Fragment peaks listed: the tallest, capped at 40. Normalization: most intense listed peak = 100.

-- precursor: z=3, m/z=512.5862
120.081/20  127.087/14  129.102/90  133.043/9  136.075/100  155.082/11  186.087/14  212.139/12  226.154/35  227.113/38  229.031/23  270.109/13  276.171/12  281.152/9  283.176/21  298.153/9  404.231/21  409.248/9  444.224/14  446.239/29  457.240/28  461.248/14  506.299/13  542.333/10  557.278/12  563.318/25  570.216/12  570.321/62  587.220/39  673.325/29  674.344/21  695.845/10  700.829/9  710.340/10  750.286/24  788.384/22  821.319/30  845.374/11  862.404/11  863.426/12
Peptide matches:
- KFQGPDN[+0.9840]GQGPKYV - 95%
Mods: deamidation on N7; Theoretical neutral mass: 1534.7416 Da; Mass error: -3.1 ppm; Bonds covered: 9 of 13; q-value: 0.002; Species: Homo sapiens; Measured neutral mass: 1534.737 Da
Identified fragments: {"immonium F": 120.081, "immonium Y": 136.075, "int(GPD)": 270.109, "b2": 276.171, "y2": 281.152, "int(GPK)": 283.176, "b3": 404.231, "y3": 409.248, "b4-NH3": 444.224, "int(GPKY)": 446.239, "b4": 461.248, "y4": 506.299, "y5": 563.318, "int(PDN[+0.9840]GQG)": 570.216, "b6": 673.325, "y6-NH3": 674.344, "b13-H2O++": 700.829, "b8": 845.374, "y8": 863.426}

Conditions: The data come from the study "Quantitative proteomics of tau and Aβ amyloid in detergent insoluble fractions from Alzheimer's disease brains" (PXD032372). Taxonomy: Homo sapiens. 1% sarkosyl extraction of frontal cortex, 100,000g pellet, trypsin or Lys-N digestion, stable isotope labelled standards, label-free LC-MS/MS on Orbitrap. Digestion of the proteins employed Lys-N. Fragment spectra were generated by HCD and measured on Orbitrap Eclipse.